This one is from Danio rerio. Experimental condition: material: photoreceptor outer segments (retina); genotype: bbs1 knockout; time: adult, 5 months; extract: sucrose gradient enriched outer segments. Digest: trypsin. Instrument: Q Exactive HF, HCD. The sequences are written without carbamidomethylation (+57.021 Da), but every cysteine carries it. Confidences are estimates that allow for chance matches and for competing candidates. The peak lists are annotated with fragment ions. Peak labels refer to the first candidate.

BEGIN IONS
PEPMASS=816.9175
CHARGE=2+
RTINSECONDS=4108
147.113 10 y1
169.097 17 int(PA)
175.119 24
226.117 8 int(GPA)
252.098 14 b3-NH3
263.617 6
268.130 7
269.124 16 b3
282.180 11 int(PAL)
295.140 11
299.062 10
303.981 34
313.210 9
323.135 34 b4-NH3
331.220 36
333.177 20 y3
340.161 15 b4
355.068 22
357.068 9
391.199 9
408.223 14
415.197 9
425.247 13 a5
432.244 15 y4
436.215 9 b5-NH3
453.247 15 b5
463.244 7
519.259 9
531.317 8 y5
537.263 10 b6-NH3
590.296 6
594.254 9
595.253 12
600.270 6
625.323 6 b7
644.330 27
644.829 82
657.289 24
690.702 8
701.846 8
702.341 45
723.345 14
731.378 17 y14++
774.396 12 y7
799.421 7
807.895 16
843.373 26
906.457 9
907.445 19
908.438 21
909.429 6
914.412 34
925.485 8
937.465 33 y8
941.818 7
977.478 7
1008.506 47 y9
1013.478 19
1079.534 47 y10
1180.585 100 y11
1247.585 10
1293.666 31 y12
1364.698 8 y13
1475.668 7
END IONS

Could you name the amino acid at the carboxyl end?
Lysine (K)

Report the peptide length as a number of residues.
Length: 16 residues.

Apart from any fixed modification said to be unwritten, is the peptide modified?
The answer is no.

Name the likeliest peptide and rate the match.
NGPALTAAYNEVVGEK (99%)

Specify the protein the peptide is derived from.
Drebrin-like b (dbnlb, F1QIB3), residues 8 to 23.

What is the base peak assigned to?
The signal at m/z 1180.585 corresponds to y11, namely the last 11 residues (TAAYNEVVGEK), charge 1+.

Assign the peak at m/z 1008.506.
The peak at m/z 1008.506 comes from y9, that is, the last 9 residues (AYNEVVGEK), charge 1+.

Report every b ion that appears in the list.
b3, b4, b5 and b7.